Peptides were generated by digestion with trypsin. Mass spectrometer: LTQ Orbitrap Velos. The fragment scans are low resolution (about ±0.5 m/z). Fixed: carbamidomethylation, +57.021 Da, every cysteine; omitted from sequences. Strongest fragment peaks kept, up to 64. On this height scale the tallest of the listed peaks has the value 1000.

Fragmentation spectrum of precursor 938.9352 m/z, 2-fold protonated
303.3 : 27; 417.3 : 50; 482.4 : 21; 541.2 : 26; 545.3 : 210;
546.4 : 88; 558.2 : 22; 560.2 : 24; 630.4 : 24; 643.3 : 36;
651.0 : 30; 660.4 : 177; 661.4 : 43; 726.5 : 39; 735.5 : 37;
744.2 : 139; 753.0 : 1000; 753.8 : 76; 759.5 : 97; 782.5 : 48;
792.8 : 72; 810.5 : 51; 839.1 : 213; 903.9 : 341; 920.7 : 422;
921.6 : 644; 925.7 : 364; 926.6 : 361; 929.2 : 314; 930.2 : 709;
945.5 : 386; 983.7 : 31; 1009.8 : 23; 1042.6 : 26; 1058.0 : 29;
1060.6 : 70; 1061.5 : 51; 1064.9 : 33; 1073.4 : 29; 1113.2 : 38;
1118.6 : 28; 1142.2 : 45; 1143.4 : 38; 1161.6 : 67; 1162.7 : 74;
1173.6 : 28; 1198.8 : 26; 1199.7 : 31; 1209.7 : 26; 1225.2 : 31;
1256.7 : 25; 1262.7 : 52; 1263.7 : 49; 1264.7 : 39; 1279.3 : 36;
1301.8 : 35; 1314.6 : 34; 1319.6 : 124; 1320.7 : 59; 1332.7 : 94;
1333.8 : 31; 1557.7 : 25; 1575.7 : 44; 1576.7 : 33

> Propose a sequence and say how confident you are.
ISGDGQGTTDGEVDKNQR (prob. 99%)

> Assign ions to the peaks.
303.3 y2; 417.3 y3; 541.2 b6-NH3; 545.3 y4; 546.4 y4 M+1; 558.2 b6; 643.3 y5-NH3; 660.4 y5; 661.4 y5 M+1; 744.2 y14-H2O++; 753.0 y14++; 759.5 y6; 810.5 y15++; 839.1 y16++; 930.2 precursor-H2O++; 945.5 y8; 1042.6 y9-H2O; 1060.6 y9; 1061.5 y9 M+1; 1118.6 b12; 1161.6 y10; 1262.7 y11; 1263.7 y11 M+1; 1314.6 b14-H2O; 1319.6 y12; 1320.7 y12 M+1; 1332.7 b14; 1333.8 b14 M+1; 1557.7 b16-NH3

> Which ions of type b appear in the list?
b6, b12 and b14.